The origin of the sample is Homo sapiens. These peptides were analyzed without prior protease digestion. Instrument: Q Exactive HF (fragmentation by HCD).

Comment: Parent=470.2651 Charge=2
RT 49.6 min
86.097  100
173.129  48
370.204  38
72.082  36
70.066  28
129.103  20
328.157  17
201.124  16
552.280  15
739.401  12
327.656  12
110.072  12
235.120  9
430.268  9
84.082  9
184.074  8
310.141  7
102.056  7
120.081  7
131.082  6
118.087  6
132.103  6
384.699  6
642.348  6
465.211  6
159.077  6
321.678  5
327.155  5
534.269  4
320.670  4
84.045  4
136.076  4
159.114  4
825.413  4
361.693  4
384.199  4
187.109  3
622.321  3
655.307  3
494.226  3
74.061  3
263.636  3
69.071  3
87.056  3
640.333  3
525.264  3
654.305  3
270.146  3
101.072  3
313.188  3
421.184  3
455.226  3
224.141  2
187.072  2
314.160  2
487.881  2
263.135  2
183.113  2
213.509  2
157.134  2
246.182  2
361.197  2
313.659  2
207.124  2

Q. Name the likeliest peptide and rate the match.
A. SLPPDPSKV 98%

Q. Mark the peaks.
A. 118.087 = y1, 246.182 = y2, 430.268 = y4, 642.348 = y6, 321.678 = y6^2+, 739.401 = y7, 370.204 = y7^2+, 201.124 = b2, 207.124 = y4-NH3^2+, 361.197 = y7-H2O^2+, 361.693 = y7-NH3^2+, 183.113 = b2-H2O, 173.129 = a2, 310.141 = PPD internal, 313.188 = PSK internal, 494.226 = PPDPS internal, 622.321 = PPDPSK internal, 70.066 = immonium P, 72.082 = immonium V, 84.082 = immonium K-NH3, 86.097 = immonium L/I

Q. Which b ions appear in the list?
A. b2.

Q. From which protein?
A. Filamin-B (FLNB, O75369), residues 1035 to 1043.